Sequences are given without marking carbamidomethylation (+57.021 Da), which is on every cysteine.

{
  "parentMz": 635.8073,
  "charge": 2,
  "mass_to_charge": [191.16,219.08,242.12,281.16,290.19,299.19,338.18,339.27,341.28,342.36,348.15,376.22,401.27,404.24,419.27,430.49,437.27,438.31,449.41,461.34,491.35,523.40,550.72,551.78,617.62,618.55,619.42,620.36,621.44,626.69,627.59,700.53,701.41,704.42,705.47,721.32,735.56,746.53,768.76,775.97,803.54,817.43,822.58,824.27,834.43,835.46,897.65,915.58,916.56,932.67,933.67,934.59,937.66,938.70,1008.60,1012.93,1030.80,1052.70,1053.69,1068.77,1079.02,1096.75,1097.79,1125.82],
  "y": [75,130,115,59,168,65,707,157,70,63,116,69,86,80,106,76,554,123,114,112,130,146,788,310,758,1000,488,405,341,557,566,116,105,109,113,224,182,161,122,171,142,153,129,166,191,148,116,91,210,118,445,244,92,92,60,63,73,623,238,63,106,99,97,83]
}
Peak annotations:
mz,ion
338.18,y2+
437.27,y3+
621.44,y5+
735.56,y6+
822.58,y7+
937.66,y8+
1052.70,y9+
219.08,b2+
449.41,b4+
721.32,b7+
834.43,b8+
933.67,b9+
1096.75,b10+
419.27,y3-H2O+
704.42,b7-NH3+
817.43,b8-NH3+
915.58,b9-H2O+
916.56,b9-NH3+
191.16,a2+
626.69,precursor-H2O++
438.31,y3+ 13C
934.59,b9+ 13C
1053.69,y9+ 13C
Candidate peptides:
  AFDDSNALVYR (prob. 99%)
Chemical formula: C56H83N15O19; Calculated monoisotopic mass: 1269.5990 Da; Neutral mass: 1269.600 Da

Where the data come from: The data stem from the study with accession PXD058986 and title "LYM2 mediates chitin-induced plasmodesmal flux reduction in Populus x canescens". The specimen is from Populus tremula x Populus alba. The sample: strain: INRA 717-1B4; material: leaf; extract: chitin bead affinity pull-down, SDS-PAGE gel slice in-gel tryptic digest. Digestion protease: trypsin. Mass spectrometer used: LTQ Orbitrap Velos. Expect fragment mass errors of up to 0.5 m/z.